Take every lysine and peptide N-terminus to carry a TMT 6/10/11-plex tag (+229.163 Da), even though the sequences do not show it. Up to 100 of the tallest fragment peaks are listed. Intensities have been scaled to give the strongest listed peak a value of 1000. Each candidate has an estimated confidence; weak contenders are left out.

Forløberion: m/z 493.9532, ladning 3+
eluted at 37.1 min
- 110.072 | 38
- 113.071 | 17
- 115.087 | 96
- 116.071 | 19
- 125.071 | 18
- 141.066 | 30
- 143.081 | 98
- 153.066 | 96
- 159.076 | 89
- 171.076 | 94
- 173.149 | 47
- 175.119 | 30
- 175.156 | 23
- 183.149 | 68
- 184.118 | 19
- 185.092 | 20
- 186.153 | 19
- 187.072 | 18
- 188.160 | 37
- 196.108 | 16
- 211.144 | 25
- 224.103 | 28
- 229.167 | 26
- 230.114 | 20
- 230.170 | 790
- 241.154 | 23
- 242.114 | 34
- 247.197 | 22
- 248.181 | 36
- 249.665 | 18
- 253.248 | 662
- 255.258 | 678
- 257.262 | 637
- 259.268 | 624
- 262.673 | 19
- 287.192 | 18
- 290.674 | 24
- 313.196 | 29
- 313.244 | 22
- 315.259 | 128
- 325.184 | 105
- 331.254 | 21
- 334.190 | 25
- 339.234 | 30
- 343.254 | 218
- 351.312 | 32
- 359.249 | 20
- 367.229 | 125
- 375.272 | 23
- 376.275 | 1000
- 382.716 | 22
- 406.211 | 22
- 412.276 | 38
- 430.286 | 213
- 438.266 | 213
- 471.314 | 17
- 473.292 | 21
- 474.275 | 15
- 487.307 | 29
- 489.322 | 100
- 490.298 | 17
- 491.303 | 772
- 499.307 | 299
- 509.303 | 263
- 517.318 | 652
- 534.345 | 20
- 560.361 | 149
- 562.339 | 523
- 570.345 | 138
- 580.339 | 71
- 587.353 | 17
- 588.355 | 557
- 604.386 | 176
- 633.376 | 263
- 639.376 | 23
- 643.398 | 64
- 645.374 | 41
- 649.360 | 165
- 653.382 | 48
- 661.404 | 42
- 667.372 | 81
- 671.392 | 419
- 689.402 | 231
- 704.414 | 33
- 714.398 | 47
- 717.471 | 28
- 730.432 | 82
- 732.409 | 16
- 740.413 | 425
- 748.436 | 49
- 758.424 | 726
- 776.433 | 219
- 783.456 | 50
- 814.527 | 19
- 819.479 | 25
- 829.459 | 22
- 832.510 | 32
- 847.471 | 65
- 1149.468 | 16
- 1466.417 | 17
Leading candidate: ISSATSAAADK
Certainty: 0.99
Mods: only the fixed ones | Mass error: +2.1 ppm | Intensity explained: 58% | Measured neutral mass: 1478.838 Da
Labelled peaks: 376.275 is y1 | 491.303 is y2 | 562.339 is y3 | 633.376 is y4 | 704.414 is y5 | 343.254 is b1 | 430.286 is b2 | 517.318 is b3 | 588.355 is b4 | 689.402 is b5 | 776.433 is b6 | 847.471 is b7 | 359.249 is y1-NH3 | 473.292 is y2-H2O | 474.275 is y2-NH3 | 412.276 is b2-H2O | 499.307 is b3-H2O | 570.345 is b4-H2O | 671.392 is b5-H2O | 758.424 is b6-H2O | 829.459 is b7-H2O | 315.259 is a1 | 489.322 is a3 | 560.361 is a4 | 661.404 is a5 | 748.436 is a6 | 819.479 is a7 | 115.087 is AA-CO internal | 141.066 is SA-H2O internal | 143.081 is AA internal | 159.076 is SA internal | 187.072 is AD internal | 230.114 is SAA internal | 230.170 is cleaved tag

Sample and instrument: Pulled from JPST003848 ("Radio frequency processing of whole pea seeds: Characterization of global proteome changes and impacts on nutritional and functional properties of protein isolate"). Origin (species): Lathyrus oleraceus subsp. oleraceus. Enzyme used for proteolysis: trypsin. Acquired on Q Exactive.